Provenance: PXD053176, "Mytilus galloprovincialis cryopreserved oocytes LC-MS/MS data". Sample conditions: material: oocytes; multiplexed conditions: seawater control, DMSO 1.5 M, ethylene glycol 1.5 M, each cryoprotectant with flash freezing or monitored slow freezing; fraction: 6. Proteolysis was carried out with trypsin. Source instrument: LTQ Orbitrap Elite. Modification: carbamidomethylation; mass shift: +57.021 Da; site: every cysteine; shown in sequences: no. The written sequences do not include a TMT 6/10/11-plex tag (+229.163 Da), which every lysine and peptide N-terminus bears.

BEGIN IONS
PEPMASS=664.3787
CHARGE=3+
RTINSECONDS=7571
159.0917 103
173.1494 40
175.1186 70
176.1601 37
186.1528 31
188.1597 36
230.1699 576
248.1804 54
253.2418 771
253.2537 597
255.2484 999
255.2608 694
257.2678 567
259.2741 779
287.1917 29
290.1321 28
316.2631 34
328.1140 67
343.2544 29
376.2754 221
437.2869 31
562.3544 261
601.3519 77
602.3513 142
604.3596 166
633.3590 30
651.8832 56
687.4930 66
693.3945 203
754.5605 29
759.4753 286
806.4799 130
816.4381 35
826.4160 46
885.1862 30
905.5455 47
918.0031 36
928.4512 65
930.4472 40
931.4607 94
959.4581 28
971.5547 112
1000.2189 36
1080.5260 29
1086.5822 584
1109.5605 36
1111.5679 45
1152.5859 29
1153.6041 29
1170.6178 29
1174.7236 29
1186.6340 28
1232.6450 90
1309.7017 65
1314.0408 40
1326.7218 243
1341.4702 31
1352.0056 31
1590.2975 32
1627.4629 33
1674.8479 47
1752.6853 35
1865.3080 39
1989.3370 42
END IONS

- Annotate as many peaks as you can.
  376.28 y_1 +K, 562.35 y_2 +W, 693.39 y_3 +M, 806.48 y_4 +L, 905.55 y_5 +V, 1232.65 y_8 +PDD, 287.19 b_1 +G, 759.48 b_3 +KD, 971.55 b_5 +PD, 1086.58 b_6 +D, 328.11 int. DPD, 159.09 imm(W), 230.17 intact tag

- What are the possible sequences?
  GKDPDDVLMWK - 0.99

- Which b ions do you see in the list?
  b1, b3, b5 and b6.

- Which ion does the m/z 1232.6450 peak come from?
  The peak at m/z 1232.6450 is y_8: the last 8 residues (PDDVLMWK), charge 1+.